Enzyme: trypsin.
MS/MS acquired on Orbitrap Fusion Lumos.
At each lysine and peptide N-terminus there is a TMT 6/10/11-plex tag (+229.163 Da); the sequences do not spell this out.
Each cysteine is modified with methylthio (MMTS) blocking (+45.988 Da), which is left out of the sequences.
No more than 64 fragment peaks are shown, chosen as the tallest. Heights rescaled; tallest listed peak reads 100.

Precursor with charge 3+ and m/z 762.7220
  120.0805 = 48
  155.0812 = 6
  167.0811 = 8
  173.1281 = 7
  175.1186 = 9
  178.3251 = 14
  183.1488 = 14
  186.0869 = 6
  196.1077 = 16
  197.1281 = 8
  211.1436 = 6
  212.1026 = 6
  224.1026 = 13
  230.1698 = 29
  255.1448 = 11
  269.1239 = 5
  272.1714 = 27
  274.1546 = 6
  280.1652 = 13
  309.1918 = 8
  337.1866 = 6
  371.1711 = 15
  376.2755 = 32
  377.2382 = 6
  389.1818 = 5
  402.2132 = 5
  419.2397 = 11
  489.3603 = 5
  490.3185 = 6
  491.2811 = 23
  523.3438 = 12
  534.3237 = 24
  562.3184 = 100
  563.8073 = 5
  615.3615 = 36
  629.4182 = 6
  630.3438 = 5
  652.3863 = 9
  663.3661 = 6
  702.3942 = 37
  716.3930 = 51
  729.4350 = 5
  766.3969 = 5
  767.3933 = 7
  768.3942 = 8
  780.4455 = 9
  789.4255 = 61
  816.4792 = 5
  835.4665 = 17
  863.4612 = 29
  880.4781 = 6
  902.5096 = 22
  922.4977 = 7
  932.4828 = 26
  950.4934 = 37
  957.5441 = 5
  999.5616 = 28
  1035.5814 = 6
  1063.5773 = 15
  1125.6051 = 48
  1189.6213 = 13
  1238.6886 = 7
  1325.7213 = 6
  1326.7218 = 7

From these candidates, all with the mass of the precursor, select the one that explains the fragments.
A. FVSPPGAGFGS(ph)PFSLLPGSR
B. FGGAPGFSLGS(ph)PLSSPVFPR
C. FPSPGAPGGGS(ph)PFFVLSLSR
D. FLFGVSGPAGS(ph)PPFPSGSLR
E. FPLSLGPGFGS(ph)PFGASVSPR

Answer: B (FGGAPGFSLGS(ph)PLSSPVFPR). Matched b and y fragment ions: 3 for A, 15 for B, 2 for C, 3 for D and 4 for E.

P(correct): 99%
What each peak is: {"562.32": "b4", "789.43": "y7", "716.39": "b6", "120.08": "F immonium", "1125.61": "y11-H3PO4", "950.49": "b8", "702.39": "y6", "615.36": "y5", "230.17": "cleaved tag", "863.46": "b7", "999.56": "y9", "272.17": "y2", "932.48": "b8-H2O", "534.32": "a4", "491.28": "b3", "902.51": "y8", "835.47": "a7", "1063.58": "b9", "183.15": "int PL-CO", "1189.62": "b11-H3PO4", "419.24": "y3", "255.14": "y2-NH3", "175.12": "y1", "197.13": "int PV", "1326.72": "y13-H3PO4 isotope", "1238.69": "y12-H3PO4", "922.50": "a8", "155.08": "int PG", "1325.72": "y13-H3PO4", "186.09": "int GGA", "1035.58": "a9", "211.14": "int PL", "377.24": "b1", "663.37": "y13-H3PO4^2", "402.21": "y3-NH3", "389.18": "int PGFS"}